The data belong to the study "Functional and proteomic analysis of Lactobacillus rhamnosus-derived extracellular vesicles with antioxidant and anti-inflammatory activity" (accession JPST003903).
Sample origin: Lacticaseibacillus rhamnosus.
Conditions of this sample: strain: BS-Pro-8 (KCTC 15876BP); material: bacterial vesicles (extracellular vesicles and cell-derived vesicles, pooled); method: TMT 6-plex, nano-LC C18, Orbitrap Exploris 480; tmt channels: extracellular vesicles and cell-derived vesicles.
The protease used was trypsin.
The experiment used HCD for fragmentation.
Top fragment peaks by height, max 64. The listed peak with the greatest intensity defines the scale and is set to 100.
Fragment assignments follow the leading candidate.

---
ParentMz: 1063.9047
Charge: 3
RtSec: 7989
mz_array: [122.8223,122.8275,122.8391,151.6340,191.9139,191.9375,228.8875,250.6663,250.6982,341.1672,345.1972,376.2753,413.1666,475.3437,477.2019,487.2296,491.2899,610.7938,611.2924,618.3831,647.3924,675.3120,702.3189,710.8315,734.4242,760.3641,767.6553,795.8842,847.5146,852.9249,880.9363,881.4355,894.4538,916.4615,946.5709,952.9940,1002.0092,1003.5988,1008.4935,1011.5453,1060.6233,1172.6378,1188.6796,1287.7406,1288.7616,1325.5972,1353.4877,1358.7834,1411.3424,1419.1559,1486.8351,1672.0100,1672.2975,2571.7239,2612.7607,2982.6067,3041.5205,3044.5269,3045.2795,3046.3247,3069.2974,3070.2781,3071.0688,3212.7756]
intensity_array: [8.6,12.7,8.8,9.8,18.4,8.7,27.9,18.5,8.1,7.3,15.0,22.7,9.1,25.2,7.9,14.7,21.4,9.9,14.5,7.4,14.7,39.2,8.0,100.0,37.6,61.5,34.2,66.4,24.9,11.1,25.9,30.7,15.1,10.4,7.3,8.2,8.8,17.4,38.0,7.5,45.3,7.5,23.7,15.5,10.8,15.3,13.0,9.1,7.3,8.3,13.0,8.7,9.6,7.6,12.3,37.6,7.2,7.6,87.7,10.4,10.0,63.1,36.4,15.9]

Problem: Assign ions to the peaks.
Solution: {"y1": 376.2753, "y2": 475.3437, "y4": 647.3924, "y5": 734.4242, "y6": 847.5146, "y7": 946.5709, "y8": 1003.5988, "y9": 1060.6233, "y10": 1188.6796, "y11": 1287.7406, "y12": 1358.7834, "y14": 1486.8351, "b1": 345.1972, "b6": 894.4538, "b7": 1008.4935, "b9^2": 610.7938, "b10^2": 675.3120, "b11^2": 710.8315, "b12^2": 760.3641, "b13^2": 795.8842, "b15^2": 880.9363, "b16^2": 916.4615, "b11-17^2": 702.3189, "int(PDEA)": 413.1666, "b9^2 iso1": 611.2924, "b15^2 iso1": 881.4355}

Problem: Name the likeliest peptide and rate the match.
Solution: (+229.16)-DPDHSINPDEAVALGAAVQGGVISGDVK(+229.16), firm

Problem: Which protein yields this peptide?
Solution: Chaperone protein DnaK (dnaK, A0A171J8M4), residues 331 to 358; it is shared, with other genes numbering 1.

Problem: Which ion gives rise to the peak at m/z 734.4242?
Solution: Peak at m/z 734.4242, assigned y5: the last 5 residues (SGDVK), charge 1+.